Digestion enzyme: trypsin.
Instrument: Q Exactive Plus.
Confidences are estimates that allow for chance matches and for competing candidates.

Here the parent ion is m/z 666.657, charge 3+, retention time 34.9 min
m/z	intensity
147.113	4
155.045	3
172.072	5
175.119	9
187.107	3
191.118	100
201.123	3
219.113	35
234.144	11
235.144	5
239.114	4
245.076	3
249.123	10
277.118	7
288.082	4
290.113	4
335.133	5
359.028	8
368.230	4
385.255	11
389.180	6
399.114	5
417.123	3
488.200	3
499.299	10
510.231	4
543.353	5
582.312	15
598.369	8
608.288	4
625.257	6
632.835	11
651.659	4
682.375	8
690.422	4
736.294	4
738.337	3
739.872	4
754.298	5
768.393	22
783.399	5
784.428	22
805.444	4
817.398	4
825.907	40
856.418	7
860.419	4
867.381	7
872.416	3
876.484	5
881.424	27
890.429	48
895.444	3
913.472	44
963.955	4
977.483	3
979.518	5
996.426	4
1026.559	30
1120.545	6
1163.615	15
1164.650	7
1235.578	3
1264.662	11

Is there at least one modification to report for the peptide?
None to report.

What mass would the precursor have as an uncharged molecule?
First m/z − 1.00728, then × 3: 1996.949 Da.

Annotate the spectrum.
175.119 y1
191.118 a2
201.123 int. VT
219.113 b2
239.114 int. TH
245.076 int. ED
249.123 int. FE-CO
277.118 int. FE
288.082 int. DGD
368.230 y3-NH3
385.255 y3
417.123 int. EDGD
499.299 y4
582.312 y10(2+)
598.369 y5
632.835 y11(2+)
682.375 y12(2+)
768.393 y14(2+)
784.428 y7
817.398 y15-NH3(2+)
825.907 y15(2+)
881.424 y16-H2O(2+)
890.429 y16(2+)
913.472 y8
963.955 y17(2+)
1026.559 y9
1163.615 y10
1264.662 y11

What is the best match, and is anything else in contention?
AFEDGDVTHIEGEVNPIR
Reliability: 99%